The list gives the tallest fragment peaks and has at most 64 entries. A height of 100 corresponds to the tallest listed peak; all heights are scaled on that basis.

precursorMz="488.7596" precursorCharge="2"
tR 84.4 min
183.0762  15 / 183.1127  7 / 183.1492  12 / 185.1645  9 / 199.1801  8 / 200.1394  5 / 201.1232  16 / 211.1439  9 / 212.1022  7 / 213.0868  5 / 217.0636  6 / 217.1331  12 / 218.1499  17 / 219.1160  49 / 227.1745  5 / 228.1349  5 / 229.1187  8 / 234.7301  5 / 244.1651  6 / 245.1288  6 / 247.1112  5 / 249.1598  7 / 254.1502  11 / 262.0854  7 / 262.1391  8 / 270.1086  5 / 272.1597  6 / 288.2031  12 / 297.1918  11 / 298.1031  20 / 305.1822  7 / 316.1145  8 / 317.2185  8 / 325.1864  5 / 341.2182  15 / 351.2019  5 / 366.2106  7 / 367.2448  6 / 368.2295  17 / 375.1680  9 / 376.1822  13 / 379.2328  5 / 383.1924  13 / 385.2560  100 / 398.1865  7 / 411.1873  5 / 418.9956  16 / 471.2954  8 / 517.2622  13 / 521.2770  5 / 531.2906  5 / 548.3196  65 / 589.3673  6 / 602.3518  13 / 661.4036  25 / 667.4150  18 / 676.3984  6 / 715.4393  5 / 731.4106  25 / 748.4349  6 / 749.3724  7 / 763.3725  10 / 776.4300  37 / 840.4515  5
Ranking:
#1 EADLYPIR (0.99)
Mods: none; Elemental formula: C44H69N11O14; Calculated monoisotopic mass: 975.5025 Da; Explained intensity: 39%; Bonds covered: 5 of 7; Species: Chlorobaculum tepidum; Order not shown by the fragments: E1-A2, I7-R8
Peak annotations:
y2: 288.2031
y3: 385.2560
y4: 548.3196
y5: 661.4036
y6: 776.4300
b3: 316.1145
y3-H2O: 367.2448
y3-NH3: 368.2295
y4-NH3: 531.2906
b2-H2O: 183.0762
b3-H2O: 298.1031
b4-H2O: 411.1873

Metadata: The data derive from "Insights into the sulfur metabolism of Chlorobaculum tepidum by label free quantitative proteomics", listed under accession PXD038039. Species sampled: Chlorobaculum tepidum TLS. The sample: material: whole cell lysate; time: 40 hours post incubation. Cleaved with trypsin. Ion dissociation was performed by HCD.